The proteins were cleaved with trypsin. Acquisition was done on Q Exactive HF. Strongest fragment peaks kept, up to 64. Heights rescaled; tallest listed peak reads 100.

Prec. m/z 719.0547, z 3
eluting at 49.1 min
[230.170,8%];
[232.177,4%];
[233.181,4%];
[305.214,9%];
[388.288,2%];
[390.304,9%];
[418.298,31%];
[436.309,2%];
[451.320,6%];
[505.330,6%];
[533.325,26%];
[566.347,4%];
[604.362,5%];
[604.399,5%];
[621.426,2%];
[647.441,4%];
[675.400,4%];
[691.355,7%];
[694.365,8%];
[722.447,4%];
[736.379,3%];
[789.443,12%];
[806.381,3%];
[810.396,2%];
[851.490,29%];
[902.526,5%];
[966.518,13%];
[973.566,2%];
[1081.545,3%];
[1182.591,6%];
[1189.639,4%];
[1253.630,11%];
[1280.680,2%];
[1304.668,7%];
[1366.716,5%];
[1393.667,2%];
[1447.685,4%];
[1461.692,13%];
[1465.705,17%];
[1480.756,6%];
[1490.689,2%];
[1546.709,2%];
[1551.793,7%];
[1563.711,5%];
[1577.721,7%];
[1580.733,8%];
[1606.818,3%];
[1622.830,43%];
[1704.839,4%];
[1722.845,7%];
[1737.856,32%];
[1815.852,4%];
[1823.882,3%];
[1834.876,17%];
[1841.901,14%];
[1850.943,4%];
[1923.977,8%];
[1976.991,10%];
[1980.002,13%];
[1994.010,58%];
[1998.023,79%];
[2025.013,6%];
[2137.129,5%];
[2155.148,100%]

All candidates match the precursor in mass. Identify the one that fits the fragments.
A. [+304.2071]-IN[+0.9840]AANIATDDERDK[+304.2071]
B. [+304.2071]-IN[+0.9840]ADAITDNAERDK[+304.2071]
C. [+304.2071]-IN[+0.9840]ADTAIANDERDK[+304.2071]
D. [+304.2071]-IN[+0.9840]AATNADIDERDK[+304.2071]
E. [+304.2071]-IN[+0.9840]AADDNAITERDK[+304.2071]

Option A. For the b and y ions, the match counts are 23 for A, 12 for B, 14 for C, 16 for D and 14 for E.

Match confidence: 99%
Identified fragments: 305.214 (tag ion); 390.304 (a1); 418.298 (b1); 451.320 (y1); 505.330 (a2); 533.325 (b2); 566.347 (y2); 604.362 (b3); 675.400 (b4); 722.447 (y3); 789.443 (b5); 851.490 (y4); 902.526 (b6); 966.518 (y5); 973.566 (b7); 1081.545 (y6); 1182.591 (y7); 1189.639 (b9); 1253.630 (y8); 1304.668 (b10); 1366.716 (y9); 1480.756 (y10); 1551.793 (y11); 1622.830 (y12); 1704.839 (b13); 1737.856 (y13); 2155.148 (parent)